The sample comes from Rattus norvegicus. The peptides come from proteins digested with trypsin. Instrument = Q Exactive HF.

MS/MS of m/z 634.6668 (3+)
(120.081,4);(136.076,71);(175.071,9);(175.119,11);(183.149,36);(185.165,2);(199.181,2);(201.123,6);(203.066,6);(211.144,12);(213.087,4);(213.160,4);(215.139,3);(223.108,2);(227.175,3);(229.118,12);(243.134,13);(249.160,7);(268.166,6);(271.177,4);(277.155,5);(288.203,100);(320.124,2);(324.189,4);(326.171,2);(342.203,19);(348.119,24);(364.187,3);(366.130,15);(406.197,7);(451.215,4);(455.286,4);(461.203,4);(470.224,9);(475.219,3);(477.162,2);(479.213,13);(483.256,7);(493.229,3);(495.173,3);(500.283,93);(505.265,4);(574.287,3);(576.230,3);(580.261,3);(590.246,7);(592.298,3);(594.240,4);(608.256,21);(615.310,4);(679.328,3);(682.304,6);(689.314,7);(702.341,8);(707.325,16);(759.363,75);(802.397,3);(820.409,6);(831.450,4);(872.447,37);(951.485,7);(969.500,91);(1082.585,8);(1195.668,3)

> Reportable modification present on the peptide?
Negative.

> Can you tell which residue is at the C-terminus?
Arginine (R).

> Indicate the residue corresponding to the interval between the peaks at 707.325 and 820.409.
The residue matching the gap of 113.084 is leucine or isoleucine (L/I), residue mass 113.084.

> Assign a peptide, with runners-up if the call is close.
1. DSYIEVLLPLGSDPDLR - 99%

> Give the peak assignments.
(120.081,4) ?;(136.076,71) immonium Y;(175.071,9) a2;(175.119,11) y1;(183.149,36) internal-LP-CO;(185.165,2) internal-VL-CO;(199.181,2) internal-LL-CO;(201.123,6) internal-EV-CO;(203.066,6) b2;(211.144,12) internal-LP;(213.087,4) internal-DP;(213.160,4) internal-VL;(215.139,3) internal-IE-CO;(223.108,2) ?;(227.175,3) internal-LL;(229.118,12) internal-EV;(243.134,13) internal-IE;(249.160,7) internal-YI-CO;(268.166,6) internal-PLG;(271.177,4) y2-NH3;(277.155,5) internal-YI;(288.203,100) y2;(320.124,2) ?;(324.189,4) internal-IEV-H2O;(326.171,2) internal-PDL;(342.203,19) internal-IEV;(348.119,24) b3-H2O;(364.187,3) internal-SYI;(366.130,15) b3;(406.197,7) internal-YIE;(451.215,4) a4;(455.286,4) internal-IEVL;(461.203,4) b4-H2O;(470.224,9) internal-PLGSD;(475.219,3) ?;(477.162,2) ?;(479.213,13) b4;(483.256,7) y4-NH3;(493.229,3) internal-SYIE;(495.173,3) ?;(500.283,93) y4;(505.265,4) internal-YIEV;(574.287,3) ?;(576.230,3) ?;(580.261,3) a5;(590.246,7) b5-H2O;(592.298,3) ?;(594.240,4) ?;(608.256,21) b5;(615.310,4) y5;(679.328,3) a6;(682.304,6) ?;(689.314,7) b6-H2O;(702.341,8) y6;(707.325,16) b6;(759.363,75) y7;(802.397,3) b7-H2O;(820.409,6) b7;(831.450,4) ?;(872.447,37) y8;(951.485,7) y9-H2O;(969.500,91) y9;(1082.585,8) y10;(1195.668,3) y11

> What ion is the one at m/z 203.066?
It is b2 at m/z 203.066: the first 2 residues (DS), charge 1+.